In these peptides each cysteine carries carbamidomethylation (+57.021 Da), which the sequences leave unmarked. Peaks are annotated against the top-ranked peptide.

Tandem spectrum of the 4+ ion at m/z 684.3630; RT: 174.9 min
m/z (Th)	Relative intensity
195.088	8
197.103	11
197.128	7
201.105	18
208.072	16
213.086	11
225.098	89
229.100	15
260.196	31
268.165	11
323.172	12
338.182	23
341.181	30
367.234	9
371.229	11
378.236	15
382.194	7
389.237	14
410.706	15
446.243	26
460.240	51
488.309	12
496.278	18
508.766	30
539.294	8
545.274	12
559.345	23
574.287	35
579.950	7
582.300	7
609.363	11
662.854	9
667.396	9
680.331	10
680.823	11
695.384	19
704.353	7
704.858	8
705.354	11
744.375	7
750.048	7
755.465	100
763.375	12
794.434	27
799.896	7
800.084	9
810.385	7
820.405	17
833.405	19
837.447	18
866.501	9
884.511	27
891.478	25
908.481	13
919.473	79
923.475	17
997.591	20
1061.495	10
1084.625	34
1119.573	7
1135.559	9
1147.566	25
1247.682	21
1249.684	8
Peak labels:
755.47,y7+
225.10,b2+
919.47,b9+
460.24,b9++
574.29,b11++
1084.63,y10+
260.20,y2+
508.77,b10++
341.18,internal PDK
884.51,y8+
794.43,y14++
1147.57,b11+
891.48,a9+
338.18,b3+
559.35,y5+
1247.68,y11+
997.59,y9+
496.28,internal PVAVE
837.45,y23+++
201.11,internal PM-CO
820.41,b8+
410.71,b8++
378.24,y7++
229.10,internal PM
389.24,y3+
908.48,y16++
488.31,y4+
371.23,y3-H2O+
197.10,a2+
268.17,internal PVA
213.09,internal PD
609.36,internal PVAVEL
680.33,b13++
866.50,y8-H2O+
367.23,internal PVAV
744.38,b14++
382.19,b7++
579.95,b16+++
197.13,internal VP
1119.57,a11+
Plausible peptides:
  SHLGRPDGVPMPDKYSLEPVAVELK, 0.99
PTMs: none
Elemental formula: C122H196N32O37S
Error: +2.5 ppm
Intensity explained: 78%
From protein: Phosphoglycerate kinase 1 (PGK1, P00558)
Position in protein: 62-86
Protein's organism: Homo sapiens
Measured neutral mass: 2733.423 Da
Order taken from the database: S1-H2, G4-D7, P12-D13, P19-V20, L24-K25

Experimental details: The material is from Homo sapiens. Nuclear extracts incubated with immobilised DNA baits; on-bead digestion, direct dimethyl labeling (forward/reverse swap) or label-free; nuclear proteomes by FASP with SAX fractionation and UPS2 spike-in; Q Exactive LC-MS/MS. Sample conditions: material: peripheral blood mononuclear cell nuclear extract; treatment: none (nuclear proteome); extract: nuclear extract, FASP digest; method: label-free, UPS2 spike-in. Peptides were fragmented with HCD.